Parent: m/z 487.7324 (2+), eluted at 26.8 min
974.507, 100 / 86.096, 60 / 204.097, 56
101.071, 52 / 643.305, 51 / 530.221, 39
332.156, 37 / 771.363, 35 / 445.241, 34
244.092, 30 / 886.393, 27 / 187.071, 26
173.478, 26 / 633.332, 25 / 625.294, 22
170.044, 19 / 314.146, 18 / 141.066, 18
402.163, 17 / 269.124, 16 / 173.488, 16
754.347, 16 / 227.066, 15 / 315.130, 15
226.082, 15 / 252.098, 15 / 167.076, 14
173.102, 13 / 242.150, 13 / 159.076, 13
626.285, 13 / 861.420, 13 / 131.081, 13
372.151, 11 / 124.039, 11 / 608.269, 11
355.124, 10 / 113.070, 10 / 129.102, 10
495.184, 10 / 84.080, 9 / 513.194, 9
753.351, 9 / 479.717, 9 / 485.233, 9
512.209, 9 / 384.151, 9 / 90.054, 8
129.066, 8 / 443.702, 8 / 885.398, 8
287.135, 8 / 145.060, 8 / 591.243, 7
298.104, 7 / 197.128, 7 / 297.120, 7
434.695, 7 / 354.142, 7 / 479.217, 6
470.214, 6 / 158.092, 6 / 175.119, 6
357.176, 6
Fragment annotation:
y1 +A 90.054
y2 +N 204.097
y3 +Q 332.156
y4 +I 445.241
b2 +GT 159.076
b3 +Q 287.135
b4 +D 402.163
b5 +Q 530.221
b6 +I 643.305
b7 +Q 771.363
b8 +N 885.398
y2-NH3 187.071
y3-H2O 314.146
y3-NH3 315.130
b2-H2O 141.066
b3-H2O 269.124
b4-H2O 384.151
b5-H2O 512.209
b5-NH3 513.194
b6-H2O 625.294
b6-NH3 626.285
b7-H2O 753.351
b7-NH3 754.347
a2 131.081
p-NH3^2+ 479.217
QI internal 242.150
QD internal 244.092
DQI internal 357.176
QDQ internal 372.151
QDQI internal 485.233
Imm-L/I 86.096
Imm-Q 101.071
Leading candidate: GTQDQIQNA
Est. probability: 99%
Next best: -
Mass error: +3.9 ppm | Intensity explained: 60% | Bond coverage: 7 of 8 | Source protein: Heterogeneous nuclear ribonucleoprotein K (HNRNPK, P61978) | Protein positions: 439-447 | Organism: Homo sapiens

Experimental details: Species: Homo sapiens. Recorded for this sample: run type: fraction series; strain: SK-N-MC expressing HLA-A*02:01; material: cells; health: Ewing sarcoma; treatment: untreated; extract: HLA class I peptides (bb7.2 immunoprecipitation); fraction: 7. The peptides were measured without protease digestion. Instrument | Orbitrap Fusion.